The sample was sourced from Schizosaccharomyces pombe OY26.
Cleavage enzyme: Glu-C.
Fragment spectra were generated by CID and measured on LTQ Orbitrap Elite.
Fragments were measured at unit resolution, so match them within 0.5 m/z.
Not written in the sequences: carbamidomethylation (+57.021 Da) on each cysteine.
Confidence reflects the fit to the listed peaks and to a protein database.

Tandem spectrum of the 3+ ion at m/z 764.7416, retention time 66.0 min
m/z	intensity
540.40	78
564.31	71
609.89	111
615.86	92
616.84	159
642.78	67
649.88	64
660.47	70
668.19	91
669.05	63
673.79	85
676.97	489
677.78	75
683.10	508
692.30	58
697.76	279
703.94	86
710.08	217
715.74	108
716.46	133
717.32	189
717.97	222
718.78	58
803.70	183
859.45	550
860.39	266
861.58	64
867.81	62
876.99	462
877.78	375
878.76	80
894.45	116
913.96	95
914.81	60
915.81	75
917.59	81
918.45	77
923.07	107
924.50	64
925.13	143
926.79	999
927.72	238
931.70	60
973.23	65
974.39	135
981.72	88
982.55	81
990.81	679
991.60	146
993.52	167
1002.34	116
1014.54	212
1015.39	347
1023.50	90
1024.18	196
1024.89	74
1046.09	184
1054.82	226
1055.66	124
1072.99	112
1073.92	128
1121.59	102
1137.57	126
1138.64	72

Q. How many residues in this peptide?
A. It has 20 residues.

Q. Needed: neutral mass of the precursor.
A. In daltons, 2291.203, from (m/z − 1.00728) × 3.

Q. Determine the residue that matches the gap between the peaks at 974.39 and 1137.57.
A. gap=163.18; residue=tyrosine (Y); residue mass=163.06

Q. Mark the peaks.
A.
ion	m/z
y(8)	859.45
y(9)	974.39
y(10)	1137.57
y(14)++	803.70
y(15)++	876.99
y(16)++	926.79
y(17)++	990.81
y(18)++	1054.82
b(5)	540.40
b(12)++	717.32
b(16)++	924.50
b(17)++	973.23
b(18)++	1023.50
b(18)+++	683.10
b(19)++	1072.99
b(16)+++ or y(11)-H2O++	616.84
y(8) isotope	860.39
y(10) isotope	1138.64

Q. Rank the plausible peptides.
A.
  AIQKVFARQIYDSRGNPTVE (99%)